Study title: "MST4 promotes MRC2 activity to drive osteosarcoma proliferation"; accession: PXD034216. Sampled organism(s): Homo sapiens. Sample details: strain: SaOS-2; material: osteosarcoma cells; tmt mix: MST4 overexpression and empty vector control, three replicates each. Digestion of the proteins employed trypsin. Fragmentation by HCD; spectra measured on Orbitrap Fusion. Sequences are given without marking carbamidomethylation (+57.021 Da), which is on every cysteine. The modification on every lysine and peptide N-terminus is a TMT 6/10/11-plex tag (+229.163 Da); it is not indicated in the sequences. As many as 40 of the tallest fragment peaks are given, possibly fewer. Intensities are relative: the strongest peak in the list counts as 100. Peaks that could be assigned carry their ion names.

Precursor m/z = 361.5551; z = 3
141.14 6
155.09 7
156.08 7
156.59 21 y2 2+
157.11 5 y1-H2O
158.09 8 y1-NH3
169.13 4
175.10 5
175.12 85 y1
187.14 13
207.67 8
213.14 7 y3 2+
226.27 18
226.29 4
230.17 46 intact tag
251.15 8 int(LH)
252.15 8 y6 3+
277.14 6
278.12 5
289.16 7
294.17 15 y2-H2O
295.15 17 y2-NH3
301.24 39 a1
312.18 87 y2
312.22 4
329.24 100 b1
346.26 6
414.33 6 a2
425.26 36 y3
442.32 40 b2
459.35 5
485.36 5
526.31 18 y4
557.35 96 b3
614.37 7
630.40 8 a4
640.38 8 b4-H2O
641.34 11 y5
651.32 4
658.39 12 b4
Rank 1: VIDTLHR
Match probability: 99%
Runners-up: nothing close
Chemical formula: C45[13C]4H84N13[15N]O13; Calculated monoisotopic mass: 1081.6447 Da; Precursor mass error: -1.1 ppm; Explained intensity: 85%; Bond coverage: 6 of 6; From protein: Damage-control phosphatase ARMT1 (ARMT1, Q9H993); Protein positions: 32-38; Protein's organism: Homo sapiens; Measured neutral mass: 1081.643 Da; Order not fixed by the main ion series: none